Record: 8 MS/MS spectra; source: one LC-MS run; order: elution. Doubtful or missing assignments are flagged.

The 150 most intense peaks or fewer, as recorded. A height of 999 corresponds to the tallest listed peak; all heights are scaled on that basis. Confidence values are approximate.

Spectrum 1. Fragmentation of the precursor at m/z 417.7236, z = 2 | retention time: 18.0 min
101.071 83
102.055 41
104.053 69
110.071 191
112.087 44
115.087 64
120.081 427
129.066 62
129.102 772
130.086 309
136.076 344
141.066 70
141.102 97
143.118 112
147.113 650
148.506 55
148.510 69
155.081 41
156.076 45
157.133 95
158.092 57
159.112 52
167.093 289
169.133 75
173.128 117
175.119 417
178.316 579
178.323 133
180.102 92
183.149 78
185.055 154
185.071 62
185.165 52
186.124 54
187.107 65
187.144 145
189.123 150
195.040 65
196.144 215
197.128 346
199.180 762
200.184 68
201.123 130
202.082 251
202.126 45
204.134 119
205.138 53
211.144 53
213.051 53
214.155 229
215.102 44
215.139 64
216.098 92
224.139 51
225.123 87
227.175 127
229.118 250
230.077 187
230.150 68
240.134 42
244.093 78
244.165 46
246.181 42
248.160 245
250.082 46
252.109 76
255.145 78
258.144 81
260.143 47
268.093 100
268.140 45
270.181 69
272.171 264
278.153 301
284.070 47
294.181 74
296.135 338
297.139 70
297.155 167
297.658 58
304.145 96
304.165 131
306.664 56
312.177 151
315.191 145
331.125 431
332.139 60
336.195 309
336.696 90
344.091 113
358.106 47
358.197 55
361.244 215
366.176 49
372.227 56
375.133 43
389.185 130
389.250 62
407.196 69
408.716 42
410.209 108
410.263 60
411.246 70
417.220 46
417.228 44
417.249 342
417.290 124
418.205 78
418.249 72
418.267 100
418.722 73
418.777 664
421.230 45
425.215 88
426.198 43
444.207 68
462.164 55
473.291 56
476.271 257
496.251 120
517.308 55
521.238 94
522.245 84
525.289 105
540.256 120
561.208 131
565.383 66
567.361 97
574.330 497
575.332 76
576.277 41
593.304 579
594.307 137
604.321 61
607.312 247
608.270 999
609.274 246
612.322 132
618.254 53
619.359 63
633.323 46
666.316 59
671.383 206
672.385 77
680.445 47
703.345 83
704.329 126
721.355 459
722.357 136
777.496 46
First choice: LLSNEMK
Est. probability: 50%
Competing matches: LISNEMK - 50%
Ions assigned under the best match: 147.11 y1 +K, 278.15 y2 +M, 407.20 y3 +E, 521.24 y4 +N, 608.27 y5 +S, 721.36 y6 +L, 227.18 b2 +LL, 129.10 y1-H2O, 130.09 y1-NH3, 260.14 y2-H2O, 389.19 y3-H2O, 703.35 y6-H2O, 704.33 y6-NH3, 199.18 a2, 408.72 p-H2O++, 331.13 internal SNE, 375.13 internal NEM, 444.21 internal LSNE, 462.16 internal SNEM, 102.06 immonium E, 104.05 immonium M, 200.18 a2 M+1, 609.27 y5 M+1, 722.36 y6 M+1

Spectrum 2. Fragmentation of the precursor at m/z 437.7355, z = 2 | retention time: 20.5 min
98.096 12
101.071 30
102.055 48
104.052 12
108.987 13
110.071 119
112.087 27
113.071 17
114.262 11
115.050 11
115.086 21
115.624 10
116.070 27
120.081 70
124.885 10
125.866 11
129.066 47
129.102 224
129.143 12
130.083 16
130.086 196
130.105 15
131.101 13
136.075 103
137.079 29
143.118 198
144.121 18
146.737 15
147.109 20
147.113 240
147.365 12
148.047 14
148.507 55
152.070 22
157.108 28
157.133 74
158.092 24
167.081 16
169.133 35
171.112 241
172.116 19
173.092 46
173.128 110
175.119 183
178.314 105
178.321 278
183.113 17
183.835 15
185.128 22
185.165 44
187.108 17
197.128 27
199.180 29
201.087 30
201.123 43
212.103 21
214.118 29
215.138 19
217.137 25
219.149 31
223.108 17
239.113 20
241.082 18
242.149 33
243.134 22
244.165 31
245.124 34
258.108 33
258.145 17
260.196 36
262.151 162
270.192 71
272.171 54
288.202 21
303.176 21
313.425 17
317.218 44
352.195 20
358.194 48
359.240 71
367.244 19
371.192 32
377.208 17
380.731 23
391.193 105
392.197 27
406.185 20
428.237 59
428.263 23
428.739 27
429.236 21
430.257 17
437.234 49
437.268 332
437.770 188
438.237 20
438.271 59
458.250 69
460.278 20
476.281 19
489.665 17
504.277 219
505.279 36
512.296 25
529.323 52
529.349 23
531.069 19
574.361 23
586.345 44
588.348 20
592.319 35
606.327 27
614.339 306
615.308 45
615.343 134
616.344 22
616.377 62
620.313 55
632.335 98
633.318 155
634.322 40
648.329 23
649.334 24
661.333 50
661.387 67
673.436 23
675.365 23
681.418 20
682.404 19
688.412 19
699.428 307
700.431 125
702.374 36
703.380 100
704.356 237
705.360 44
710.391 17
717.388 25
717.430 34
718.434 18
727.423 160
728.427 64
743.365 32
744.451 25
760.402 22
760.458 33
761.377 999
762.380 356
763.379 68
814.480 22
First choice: IGAELESR
Est. probability: 99%
Competing matches: none found
Share of listed intensity explained: 36%
Order taken from the database: none
Ions assigned: 175.12 y1 +R, 262.15 y2 +S, 391.19 y3 +E, 504.28 y4 +L, 633.32 y5 +E, 704.36 y6 +A, 761.38 y7 +G, 171.11 b2 +IG, 242.15 b3 +A, 371.19 b4 +E, 157.11 y1-H2O, 158.09 y1-NH3, 245.12 y2-NH3, 615.31 y5-H2O, 743.37 y7-H2O, 143.12 a2, 258.11 internal GAE, 102.06 immonium E, 112.09 immonium R-NH3, 144.12 a2 M+1, 172.12 b2 M+1, 392.20 y3 M+1, 505.28 y4 M+1, 634.32 y5 M+1, 705.36 y6 M+1, 762.38 y7 M+1, 763.38 y7 M+2

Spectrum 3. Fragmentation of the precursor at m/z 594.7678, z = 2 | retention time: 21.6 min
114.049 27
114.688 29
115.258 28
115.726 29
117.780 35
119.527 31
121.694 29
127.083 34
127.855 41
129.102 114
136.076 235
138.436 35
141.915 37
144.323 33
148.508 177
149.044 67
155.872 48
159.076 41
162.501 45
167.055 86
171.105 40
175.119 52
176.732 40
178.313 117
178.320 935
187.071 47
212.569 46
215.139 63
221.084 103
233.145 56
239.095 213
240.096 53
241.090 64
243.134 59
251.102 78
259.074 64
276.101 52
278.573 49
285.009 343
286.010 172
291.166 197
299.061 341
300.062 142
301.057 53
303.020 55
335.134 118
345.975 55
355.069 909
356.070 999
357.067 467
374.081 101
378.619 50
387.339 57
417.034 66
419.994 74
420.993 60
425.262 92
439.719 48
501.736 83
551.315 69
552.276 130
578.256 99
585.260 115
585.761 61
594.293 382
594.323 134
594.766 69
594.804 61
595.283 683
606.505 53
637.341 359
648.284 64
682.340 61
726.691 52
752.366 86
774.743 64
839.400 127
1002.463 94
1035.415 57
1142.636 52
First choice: ADYSDPDHLR
Est. probability: 90%
Competing matches: none found
Share of listed intensity explained: 12%
Order taken from the database: A1-D2, P6-D7, H8-L9
Ions assigned: 175.12 y1 +R, 425.26 y3 +HL, 637.34 y5 +PD, 752.37 y6 +D, 839.40 y7 +S, 1002.46 y8 +Y, 501.74 y8++, 187.07 b2 +AD, 159.08 a2, 594.77 p++, 136.08 immonium Y

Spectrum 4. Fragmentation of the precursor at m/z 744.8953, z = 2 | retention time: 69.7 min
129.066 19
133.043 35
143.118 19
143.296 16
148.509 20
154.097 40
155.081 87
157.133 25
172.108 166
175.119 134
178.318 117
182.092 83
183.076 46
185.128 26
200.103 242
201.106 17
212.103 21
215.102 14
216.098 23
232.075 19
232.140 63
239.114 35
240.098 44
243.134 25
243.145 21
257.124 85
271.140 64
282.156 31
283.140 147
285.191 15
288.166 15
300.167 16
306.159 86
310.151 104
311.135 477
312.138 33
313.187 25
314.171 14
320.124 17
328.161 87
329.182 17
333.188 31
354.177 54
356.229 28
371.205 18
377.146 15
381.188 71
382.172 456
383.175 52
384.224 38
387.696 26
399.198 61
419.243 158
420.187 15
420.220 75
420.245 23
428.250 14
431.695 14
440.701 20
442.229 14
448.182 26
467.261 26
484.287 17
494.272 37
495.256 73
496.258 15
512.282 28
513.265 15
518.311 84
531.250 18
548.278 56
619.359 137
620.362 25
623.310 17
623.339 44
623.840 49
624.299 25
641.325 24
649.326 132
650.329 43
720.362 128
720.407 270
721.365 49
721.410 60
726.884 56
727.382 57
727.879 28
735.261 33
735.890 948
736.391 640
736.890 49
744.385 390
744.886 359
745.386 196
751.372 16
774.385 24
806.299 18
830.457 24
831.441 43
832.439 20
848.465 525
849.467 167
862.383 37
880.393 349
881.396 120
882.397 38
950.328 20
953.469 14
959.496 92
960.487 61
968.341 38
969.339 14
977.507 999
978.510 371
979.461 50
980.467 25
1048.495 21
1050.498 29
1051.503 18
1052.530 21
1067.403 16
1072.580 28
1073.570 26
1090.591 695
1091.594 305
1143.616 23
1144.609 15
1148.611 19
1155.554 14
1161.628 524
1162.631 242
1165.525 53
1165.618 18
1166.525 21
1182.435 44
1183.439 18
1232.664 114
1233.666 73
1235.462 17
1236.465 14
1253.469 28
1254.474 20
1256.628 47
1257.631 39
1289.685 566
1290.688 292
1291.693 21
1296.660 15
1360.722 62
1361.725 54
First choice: QAGAALEQTTVLMR
Est. probability: 99%
Competing matches: none found
Share of listed intensity explained: 73%
Order taken from the database: none
Ions assigned: 175.12 y1 +R, 306.16 y2 +M, 419.24 y3 +L, 518.31 y4 +V, 619.36 y5 +T, 720.41 y6 +T, 848.47 y7 +Q, 977.51 y8 +E, 1090.59 y9 +L, 1161.63 y10 +A, 1232.66 y11 +A, 1289.69 y12 +G, 1360.72 y13 +A, 200.10 b2 +QA, 257.12 b3 +G, 328.16 b4 +A, 399.20 b5 +A, 512.28 b6 +L, 641.33 b7 +E, 830.46 y7-H2O, 831.44 y7-NH3, 959.50 y8-H2O, 960.49 y8-NH3, 1072.58 y9-H2O, 1073.57 y9-NH3, 1143.62 y10-H2O, 182.09 b2-H2O, 183.08 b2-NH3, 239.11 b3-H2O, 240.10 b3-NH3, 310.15 b4-H2O, 311.14 b4-NH3, 381.19 b5-H2O, 382.17 b5-NH3, 494.27 b6-H2O, 495.26 b6-NH3, 623.31 b7-H2O, 624.30 b7-NH3, 751.37 b8-H2O, 953.47 b10-H2O, 1052.53 b11-H2O, 1165.62 b12-H2O, 1296.66 b13-H2O, 172.11 a2, 300.17 a4, 371.21 a5, 484.29 a6, 735.89 p-H2O++, 129.07 internal AG, 157.13 internal AL-CO, 185.13 internal AL, 243.13 internal LE, 271.14 internal AGAA, 313.19 internal GAAL, 314.17 internal ALE, 442.23 internal ALEQ, 201.11 b2 M+1, 312.14 b4-NH3 M+1, 383.18 b5-NH3 M+1, 420.25 y3 M+1, 496.26 b6-NH3 M+1, 620.36 y5 M+1, 721.41 y6 M+1, 736.39 p-H2O++ M+1, 736.89 p-H2O++ M+2, 832.44 y7-NH3 M+1, 849.47 y7 M+1, 978.51 y8 M+1, 1091.59 y9 M+1, 1162.63 y10 M+1, 1233.67 y11 M+1, 1290.69 y12 M+1, 1291.69 y12 M+2, 1361.73 y13 M+1
Further peaks fit a co-eluting peptide: DGFGASGSC[Carbamidomethyl]EVDAVC[Carbamidomethyl]ATQSGTR (3+, m/z 744.65): 320.12 b3, 333.19 y3, 377.15 b4, 420.22 y4, 448.18 b5, 548.28 y5, 649.33 y6, 720.36 y7, 880.39 y8, 968.34 b10, 979.46 y9, 1050.50 y10, 1067.40 b11, 1165.53 y11, 1182.44 b12, 1253.47 b13

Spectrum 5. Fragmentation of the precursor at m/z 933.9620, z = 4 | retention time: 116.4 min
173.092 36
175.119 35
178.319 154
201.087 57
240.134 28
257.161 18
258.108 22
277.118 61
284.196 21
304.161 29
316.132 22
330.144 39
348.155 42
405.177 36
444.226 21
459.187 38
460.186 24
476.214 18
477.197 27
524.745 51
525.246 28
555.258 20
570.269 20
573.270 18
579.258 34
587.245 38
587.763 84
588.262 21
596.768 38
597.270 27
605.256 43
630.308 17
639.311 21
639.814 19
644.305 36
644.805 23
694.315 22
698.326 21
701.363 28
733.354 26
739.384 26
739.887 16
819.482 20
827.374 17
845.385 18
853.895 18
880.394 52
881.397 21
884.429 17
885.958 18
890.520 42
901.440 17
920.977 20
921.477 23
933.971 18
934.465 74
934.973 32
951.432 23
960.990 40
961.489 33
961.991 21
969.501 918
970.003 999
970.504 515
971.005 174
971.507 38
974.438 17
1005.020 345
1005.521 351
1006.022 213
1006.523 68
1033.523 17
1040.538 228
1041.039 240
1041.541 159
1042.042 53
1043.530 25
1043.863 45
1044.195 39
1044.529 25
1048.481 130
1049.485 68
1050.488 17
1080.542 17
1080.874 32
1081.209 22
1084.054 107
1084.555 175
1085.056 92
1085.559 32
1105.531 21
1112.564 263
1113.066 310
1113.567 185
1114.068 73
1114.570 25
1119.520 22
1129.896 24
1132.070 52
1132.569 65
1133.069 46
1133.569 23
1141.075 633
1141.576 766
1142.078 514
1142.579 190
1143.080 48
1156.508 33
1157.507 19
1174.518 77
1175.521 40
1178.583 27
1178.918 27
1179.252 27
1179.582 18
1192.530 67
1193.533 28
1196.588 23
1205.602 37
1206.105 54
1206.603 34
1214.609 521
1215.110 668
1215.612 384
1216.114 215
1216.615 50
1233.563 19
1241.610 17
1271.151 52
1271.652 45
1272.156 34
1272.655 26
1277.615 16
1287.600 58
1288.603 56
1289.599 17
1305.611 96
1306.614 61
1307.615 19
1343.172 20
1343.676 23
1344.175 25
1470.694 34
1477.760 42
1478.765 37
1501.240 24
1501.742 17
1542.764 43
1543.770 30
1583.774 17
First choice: EAFEQKPAM[Oxidation]GSIFGGSAAPAARPVINAPAWFNEER
Est. probability: 99%
Competing matches: none found
Share of listed intensity explained: 90%
Order taken from the database: E1-A2, P7-A8, G10-S11, A20-R22, P23-I25, F31-E33
Ions assigned: 175.12 y1 +R, 304.16 y2 +E, 694.32 y5 +FNE, 880.39 y6 +W, 951.43 y7 +A, 1119.52 y9 +AP, 1233.56 y10 +N, 1542.76 y13 +PVI, 920.98 y16++ +AAR, 969.50 y17++ +P, 1005.02 y18++ +A, 1040.54 y19++ +A, 1084.05 y20++ +S, 1112.56 y21++ +G, 1141.08 y22++ +G, 1214.61 y23++ +F, 1271.15 y24++ +I, 1043.53 y30+++, 201.09 b2 +EA, 348.16 b3 +F, 477.20 b4 +E, 605.26 b5 +Q, 733.35 b6 +K, 901.44 b8 +PA, 1048.48 b9 +M[Oxidation], 524.75 b9++, 1192.53 b11 +GS, 596.77 b11++, 1305.61 b12 +I, 827.37 b16++, 1343.17 b27++, 960.99 y17-NH3++, 1132.07 y22-H2O++, 1205.60 y23-H2O++, 330.14 b3-H2O, 459.19 b4-H2O, 587.25 b5-H2O, 1174.52 b11-H2O, 587.76 b11-H2O++, 1241.61 b12-CH4SO, 1287.60 b12-H2O, 644.31 b12-H2O++, 853.90 b17-H2O++, 173.09 a2, 1277.62 a12, 240.13 internal AAP, 257.16 internal QK, 258.11 internal EQ, 277.12 internal FE, 316.13 internal PAM[Oxidation], 405.18 internal FEQ, 444.23 internal KPAM[Oxidation], 460.19 internal PAM[Oxidation]GS, 476.21 internal AFEQ, 573.27 internal PAM[Oxidation]GSI, 525.25 b9++ M+1, 588.26 b11-H2O++ M+1, 597.27 b11++ M+1, 644.81 b12-H2O++ M+1, 881.40 y6 M+1, 921.48 y16++ M+1, 961.49 y17-NH3++ M+1, 961.99 y17-NH3++ M+2, 970.00 y17++ M+1, 970.50 y17++ M+2, 971.01 y17++ M+3, 1005.52 y18++ M+1, 1006.02 y18++ M+2, 1006.52 y18++ M+3, 1041.04 y19++ M+1, 1041.54 y19++ M+2, 1042.04 y19++ M+3, 1043.86 y30+++ M+1, 1044.20 y30+++ M+2, 1044.53 y30+++ M+3, 1049.49 b9 M+1, 1050.49 b9 M+2, 1084.56 y20++ M+1, 1085.06 y20++ M+2, 1085.56 y20++ M+3, 1113.07 y21++ M+1, 1113.57 y21++ M+2, 1114.07 y21++ M+3, 1132.57 y22-H2O++ M+1, 1133.07 y22-H2O++ M+2, 1133.57 y22-H2O++ M+3, 1141.58 y22++ M+1, 1142.08 y22++ M+2, 1142.58 y22++ M+3, 1175.52 b11-H2O M+1, 1193.53 b11 M+1, 1206.11 y23-H2O++ M+1, 1206.60 y23-H2O++ M+2, 1215.11 y23++ M+1, 1215.61 y23++ M+2, 1216.11 y23++ M+3, 1271.65 y24++ M+1, 1272.16 y24++ M+2, 1272.66 y24++ M+3, 1288.60 b12-H2O M+1, 1289.60 b12-H2O M+2, 1306.61 b12 M+1, 1307.62 b12 M+2, 1343.68 b27++ M+1, 1344.18 b27++ M+2, 1543.77 y13 M+1

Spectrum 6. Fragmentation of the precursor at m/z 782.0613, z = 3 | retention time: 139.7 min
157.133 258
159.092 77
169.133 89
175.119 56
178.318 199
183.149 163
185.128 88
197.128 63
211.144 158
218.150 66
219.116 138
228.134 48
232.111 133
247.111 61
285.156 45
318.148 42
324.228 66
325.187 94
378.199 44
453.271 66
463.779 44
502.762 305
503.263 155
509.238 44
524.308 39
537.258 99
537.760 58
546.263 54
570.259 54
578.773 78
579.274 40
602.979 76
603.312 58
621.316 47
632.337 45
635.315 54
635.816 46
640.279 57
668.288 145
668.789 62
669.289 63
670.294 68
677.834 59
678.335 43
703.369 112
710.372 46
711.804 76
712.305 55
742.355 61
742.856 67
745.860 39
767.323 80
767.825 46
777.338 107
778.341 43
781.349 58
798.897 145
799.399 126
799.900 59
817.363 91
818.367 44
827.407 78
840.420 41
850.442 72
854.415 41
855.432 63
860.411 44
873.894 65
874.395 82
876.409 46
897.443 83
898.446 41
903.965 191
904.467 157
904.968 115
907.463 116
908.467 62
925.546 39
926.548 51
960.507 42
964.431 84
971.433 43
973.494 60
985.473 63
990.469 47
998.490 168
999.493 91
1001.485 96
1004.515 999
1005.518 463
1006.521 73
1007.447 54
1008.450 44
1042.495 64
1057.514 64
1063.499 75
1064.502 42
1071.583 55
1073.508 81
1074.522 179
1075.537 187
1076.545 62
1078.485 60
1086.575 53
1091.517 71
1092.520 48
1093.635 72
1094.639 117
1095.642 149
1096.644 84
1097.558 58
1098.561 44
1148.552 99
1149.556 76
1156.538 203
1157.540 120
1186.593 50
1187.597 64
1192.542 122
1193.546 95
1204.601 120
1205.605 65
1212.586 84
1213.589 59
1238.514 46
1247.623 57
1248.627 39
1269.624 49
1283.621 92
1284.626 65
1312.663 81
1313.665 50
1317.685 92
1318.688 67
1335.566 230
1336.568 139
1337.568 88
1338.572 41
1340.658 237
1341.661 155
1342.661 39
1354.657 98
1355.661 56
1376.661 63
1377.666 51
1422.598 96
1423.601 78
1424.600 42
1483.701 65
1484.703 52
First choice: WDDAREVLGNLAPGFAQSLER
Est. probability: 99%
Competing matches: none found
Share of listed intensity explained: 29%
Order taken from the database: W1-L8, Q17-E20
Ions assigned: 175.12 y1 +R, 632.34 y5, 703.37 y6 +A, 850.44 y7 +F, 907.46 y8 +G, 1004.52 y9 +P, 502.76 y9++, 985.47 b8, 1042.50 b9 +G, 1156.54 b10 +N, 578.77 b10++, 1269.62 b11 +L, 635.32 b11++, 1340.66 b12 +A, 570.26 b10-NH3++, 1312.66 a12, 285.16 internal LGN, 159.09 immonium W, 503.26 y9++ M+1, 579.27 b10++ M+1, 635.82 b11++ M+1, 908.47 y8 M+1, 1005.52 y9 M+1, 1006.52 y9 M+2, 1157.54 b10 M+1, 1313.67 a12 M+1, 1341.66 b12 M+1, 1342.66 b12 M+2
Further peaks fit a co-eluting peptide: M[Oxidation]VAGTTHLYTLLPIIEAADVTGHDAAEVAK (4+, m/z 781.66): 218.15 y2, 247.11 b2, 318.15 b3, 827.41 b8, 840.42 y8, 897.44 y9, 990.47 b9, 998.49 y10, 1091.52 b10, 1097.56 y11, 1204.60 b11, 1212.59 y12, 1283.62 y13, 1317.69 b12, 1354.66 y14, 1483.70 y15

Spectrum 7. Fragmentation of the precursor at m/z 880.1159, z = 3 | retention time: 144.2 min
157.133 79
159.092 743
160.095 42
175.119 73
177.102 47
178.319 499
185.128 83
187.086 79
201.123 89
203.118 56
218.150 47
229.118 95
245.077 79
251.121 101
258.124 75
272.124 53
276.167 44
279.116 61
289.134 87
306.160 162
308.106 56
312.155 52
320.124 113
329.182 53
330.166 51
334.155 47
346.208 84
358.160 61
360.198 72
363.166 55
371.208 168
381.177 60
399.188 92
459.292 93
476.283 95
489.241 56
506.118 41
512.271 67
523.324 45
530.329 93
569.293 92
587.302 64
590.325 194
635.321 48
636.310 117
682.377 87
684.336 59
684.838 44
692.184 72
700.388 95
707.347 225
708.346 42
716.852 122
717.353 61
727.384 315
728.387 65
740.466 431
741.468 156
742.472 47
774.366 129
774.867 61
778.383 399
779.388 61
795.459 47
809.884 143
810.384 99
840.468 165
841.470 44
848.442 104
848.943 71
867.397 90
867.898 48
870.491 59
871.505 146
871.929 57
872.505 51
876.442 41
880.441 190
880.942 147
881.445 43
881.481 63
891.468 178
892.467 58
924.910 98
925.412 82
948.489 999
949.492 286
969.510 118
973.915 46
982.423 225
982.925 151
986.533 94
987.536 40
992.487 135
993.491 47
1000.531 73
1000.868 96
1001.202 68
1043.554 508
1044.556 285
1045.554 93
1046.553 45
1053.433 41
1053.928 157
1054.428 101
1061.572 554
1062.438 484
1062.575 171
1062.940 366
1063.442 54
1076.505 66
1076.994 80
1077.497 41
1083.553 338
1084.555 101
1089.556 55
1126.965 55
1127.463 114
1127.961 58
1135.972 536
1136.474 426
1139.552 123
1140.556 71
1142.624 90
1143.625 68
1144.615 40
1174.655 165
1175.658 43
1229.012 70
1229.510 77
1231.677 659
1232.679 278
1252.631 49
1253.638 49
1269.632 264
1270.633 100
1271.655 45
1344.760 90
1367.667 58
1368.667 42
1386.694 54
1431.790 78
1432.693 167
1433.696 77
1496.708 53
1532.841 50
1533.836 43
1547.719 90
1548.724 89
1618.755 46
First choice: FMQADKGTLFLDEVGDMPLALQAK
Est. probability: 99%
Competing matches: none found
Share of listed intensity explained: 19%
Order taken from the database: F1-M2, Q3-L9, P18-L19, A23-K24
Ions assigned: 218.15 y2 +AK, 346.21 y3 +Q, 459.29 y4 +L, 530.33 y5 +A, 740.47 y7 +PL, 871.51 y8 +M, 986.53 y9 +D, 1043.55 y10 +G, 1142.62 y11 +V, 1271.66 y12 +E, 1386.69 y13 +D, 279.12 b2 +FM, 992.49 b9, 1139.55 b10 +F, 1252.63 b11 +L, 1367.67 b12 +D, 684.34 b12++, 1496.71 b13 +E, 201.12 y2-NH3, 329.18 y3-NH3, 969.51 y9-NH3, 251.12 a2, 684.84 b12++ M+1, 741.47 y7 M+1, 742.47 y7 M+2, 872.51 y8 M+1, 987.54 y9 M+1, 993.49 b9 M+1, 1044.56 y10 M+1, 1045.55 y10 M+2, 1046.55 y10 M+3, 1140.56 b10 M+1, 1143.63 y11 M+1, 1253.64 b11 M+1, 1368.67 b12 M+1
Further peaks fit a co-eluting peptide: EVTSLGLLGIAAFEGQR (2+, m/z 880.98): 175.12 y1, 229.12 b2, 330.17 b3, 360.20 y3, 489.24 y4, 587.30 b6, 636.31 y5, 700.39 b7, 707.35 y6, 778.38 y7, 870.49 b9, 891.47 y8, 948.49 y9, 1061.57 y10, 1174.66 y11, 1231.68 y12, 1344.76 y13, 1431.79 y14, 1532.84 y15

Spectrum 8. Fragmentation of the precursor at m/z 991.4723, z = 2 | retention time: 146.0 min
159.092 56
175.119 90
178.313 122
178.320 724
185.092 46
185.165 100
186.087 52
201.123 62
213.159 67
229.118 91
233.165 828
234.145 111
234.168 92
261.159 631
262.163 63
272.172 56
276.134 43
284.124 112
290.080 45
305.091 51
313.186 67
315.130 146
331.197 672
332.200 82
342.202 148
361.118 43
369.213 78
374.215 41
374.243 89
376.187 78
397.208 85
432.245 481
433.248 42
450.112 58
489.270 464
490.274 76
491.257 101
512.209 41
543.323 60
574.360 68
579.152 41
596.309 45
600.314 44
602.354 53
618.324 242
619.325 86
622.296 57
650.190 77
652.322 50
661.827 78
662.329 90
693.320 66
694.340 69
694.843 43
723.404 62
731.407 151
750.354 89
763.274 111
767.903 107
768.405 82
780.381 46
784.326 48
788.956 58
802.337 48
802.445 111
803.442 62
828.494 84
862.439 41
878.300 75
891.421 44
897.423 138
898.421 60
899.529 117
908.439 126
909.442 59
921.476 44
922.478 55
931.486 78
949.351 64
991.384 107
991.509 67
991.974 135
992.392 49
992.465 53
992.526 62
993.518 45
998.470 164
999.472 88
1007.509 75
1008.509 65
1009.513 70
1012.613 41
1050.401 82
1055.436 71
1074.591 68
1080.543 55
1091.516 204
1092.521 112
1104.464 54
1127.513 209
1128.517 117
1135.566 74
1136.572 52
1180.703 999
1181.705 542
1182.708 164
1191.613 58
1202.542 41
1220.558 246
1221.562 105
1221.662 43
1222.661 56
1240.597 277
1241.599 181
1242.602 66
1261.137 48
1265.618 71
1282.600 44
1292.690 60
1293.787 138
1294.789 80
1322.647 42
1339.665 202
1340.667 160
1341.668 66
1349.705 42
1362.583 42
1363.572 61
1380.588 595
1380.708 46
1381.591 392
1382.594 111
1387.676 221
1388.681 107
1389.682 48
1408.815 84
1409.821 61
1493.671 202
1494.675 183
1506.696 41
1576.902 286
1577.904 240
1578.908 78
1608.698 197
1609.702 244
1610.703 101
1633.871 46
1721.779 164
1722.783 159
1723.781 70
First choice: FILDIC[Carbamidomethyl]EC[Carbamidomethyl]EALWTPSK
Est. probability: 99%
Competing matches: none found
Share of listed intensity explained: 45%
Order taken from the database: F1-I2, S15-K16
Ions assigned: 234.15 y2 +SK, 331.20 y3 +P, 432.25 y4 +T, 618.32 y5 +W, 731.41 y6 +L, 802.45 y7 +A, 931.49 y8 +E, 1091.52 y9 +C[Carbamidomethyl], 1220.56 y10 +E, 1380.59 y11 +C[Carbamidomethyl], 1493.67 y12 +I, 1608.70 y13 +D, 1721.78 y14 +L, 261.16 b2 +FI, 374.24 b3 +L, 489.27 b4 +D, 602.35 b5 +I, 891.42 b7 +C[Carbamidomethyl]E, 313.19 y3-H2O, 600.31 y5-H2O, 1202.54 y10-H2O, 1362.58 y11-H2O, 1363.57 y11-NH3, 233.17 a2, 574.36 a5, 185.09 internal PS, 201.12 internal LD-CO, 229.12 internal LD, 290.08 internal C[Carbamidomethyl]E, 342.20 internal ILD, 361.12 internal C[Carbamidomethyl]EA, 450.11 internal C[Carbamidomethyl]EC[Carbamidomethyl], 579.15 internal C[Carbamidomethyl]EC[Carbamidomethyl]E, 159.09 immonium W, 234.17 a2 M+1, 262.16 b2 M+1, 332.20 y3 M+1, 433.25 y4 M+1, 490.27 b4 M+1, 619.33 y5 M+1, 803.44 y7 M+1, 1092.52 y9 M+1, 1221.56 y10 M+1, 1381.59 y11 M+1, 1382.59 y11 M+2, 1494.68 y12 M+1, 1609.70 y13 M+1, 1610.70 y13 M+2, 1722.78 y14 M+1, 1723.78 y14 M+2
Further peaks fit a co-eluting peptide: SGC[Carbamidomethyl]TPADLPALATAISALPR (2+, m/z 991.52): 175.12 y1, 272.17 y2, 305.09 b3, 543.32 y5, 802.34 b8, 828.49 y8, 899.53 y9, 1012.61 y10, 1180.70 y12, 1293.79 y13, 1408.82 y14, 1576.90 y16

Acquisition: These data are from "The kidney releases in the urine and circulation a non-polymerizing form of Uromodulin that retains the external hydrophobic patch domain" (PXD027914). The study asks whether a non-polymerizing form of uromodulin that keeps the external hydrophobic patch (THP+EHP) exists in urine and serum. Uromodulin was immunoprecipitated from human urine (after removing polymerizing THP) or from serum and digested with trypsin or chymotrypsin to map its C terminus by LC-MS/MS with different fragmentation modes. Sample conditions: organism: Homo sapiens; method: Orbitrap Fusion Lumos, trypsin digest, EThcD. The enzyme used for digestion was trypsin. Ions fragmented via HCD.